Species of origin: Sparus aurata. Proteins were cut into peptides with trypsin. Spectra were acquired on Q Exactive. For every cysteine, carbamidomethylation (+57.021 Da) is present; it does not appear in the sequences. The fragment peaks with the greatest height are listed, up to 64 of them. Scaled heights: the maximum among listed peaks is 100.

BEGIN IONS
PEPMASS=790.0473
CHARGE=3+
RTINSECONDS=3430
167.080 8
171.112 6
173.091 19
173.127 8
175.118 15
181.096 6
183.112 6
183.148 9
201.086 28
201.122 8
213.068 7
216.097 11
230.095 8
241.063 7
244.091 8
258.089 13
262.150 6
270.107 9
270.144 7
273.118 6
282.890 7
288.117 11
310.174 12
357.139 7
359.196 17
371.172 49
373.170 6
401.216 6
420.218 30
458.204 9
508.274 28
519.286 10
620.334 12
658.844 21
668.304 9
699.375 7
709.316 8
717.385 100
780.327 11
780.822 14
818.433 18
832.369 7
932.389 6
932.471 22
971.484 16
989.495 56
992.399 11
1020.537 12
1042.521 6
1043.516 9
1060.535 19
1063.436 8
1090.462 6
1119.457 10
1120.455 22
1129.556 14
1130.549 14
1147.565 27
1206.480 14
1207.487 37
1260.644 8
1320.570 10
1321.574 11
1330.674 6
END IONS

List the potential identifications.
  AESSSSLSSNASLSAGNTPTVGTSR | confident, 99%

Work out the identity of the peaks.
y7 = 717.385; y10 = 989.495; y4 = 420.218; b2 = 201.086; y12 = 1147.565; y9 = 932.471; a2 = 173.091; y11 = 1060.535; y8 = 818.433; y7(2+) = 359.196; y10-18 = 971.484; y1 = 175.118; y12-18 = 1129.556; y6 = 620.334; internal-NT = 216.097; b3 = 288.117; y5 = 519.286; b3-18 = 270.107; internal-SL = 201.122; y13 = 1260.644; internal-SL-28 = 173.127; b4-18 = 357.139; y7-18 = 699.375; internal-SNA = 273.118; b12-18 = 1090.462; b10-18 = 932.389; internal-SL-18 = 183.112; y11-18 = 1042.521; y2 = 262.150
Another precursor seems to contribute: CPLSGACYCPTYK [z=2] - b2 = 258.089; y2 = 310.174; b3 = 371.172; b4 = 458.204; y4 = 508.274; y5 = 668.304; y9 = 1119.457; y10 = 1206.480